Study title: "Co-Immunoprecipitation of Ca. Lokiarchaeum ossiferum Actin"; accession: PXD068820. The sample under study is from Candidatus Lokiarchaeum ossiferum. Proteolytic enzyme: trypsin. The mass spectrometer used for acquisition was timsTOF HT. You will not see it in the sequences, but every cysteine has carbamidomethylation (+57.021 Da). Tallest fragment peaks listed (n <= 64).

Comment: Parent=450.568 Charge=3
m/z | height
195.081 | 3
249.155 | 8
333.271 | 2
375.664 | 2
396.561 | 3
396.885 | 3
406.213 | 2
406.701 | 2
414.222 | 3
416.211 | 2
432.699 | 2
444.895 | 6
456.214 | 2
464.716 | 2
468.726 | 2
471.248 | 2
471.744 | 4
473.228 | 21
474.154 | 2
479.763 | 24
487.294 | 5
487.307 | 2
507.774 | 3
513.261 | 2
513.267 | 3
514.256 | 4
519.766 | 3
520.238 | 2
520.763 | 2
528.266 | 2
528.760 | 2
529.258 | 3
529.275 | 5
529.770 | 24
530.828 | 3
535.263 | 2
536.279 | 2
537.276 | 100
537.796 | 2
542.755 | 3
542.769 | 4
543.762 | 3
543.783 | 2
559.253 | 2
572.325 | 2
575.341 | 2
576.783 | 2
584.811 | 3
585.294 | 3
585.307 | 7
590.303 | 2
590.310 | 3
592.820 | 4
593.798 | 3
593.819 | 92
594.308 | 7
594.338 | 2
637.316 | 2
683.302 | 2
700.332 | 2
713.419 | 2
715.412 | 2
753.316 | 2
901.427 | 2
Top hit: YLDNNRSPSRK - 90%
Molecular formula: C56H92N20O19; Cleavages seen: 4 of 10; Precursor neutral mass: 1348.682 Da; Residues whose order the peaks leave open: N4-S7, P8-K11
Peak identities: 414.22 [y7-NH3++], 444.90 [parent-NH3+++], 471.25 [y8-NH3++], 479.76 [y8++], 487.29 [y4], 528.27 [y9-H2O++], 528.76 [y9-NH3++], 529.26 [y9-NH3++ M+1], 537.28 [y9++], 584.81 [y10-H2O++], 585.31 [y10-NH3++], 593.82 [y10++], 713.42 [y6-NH3]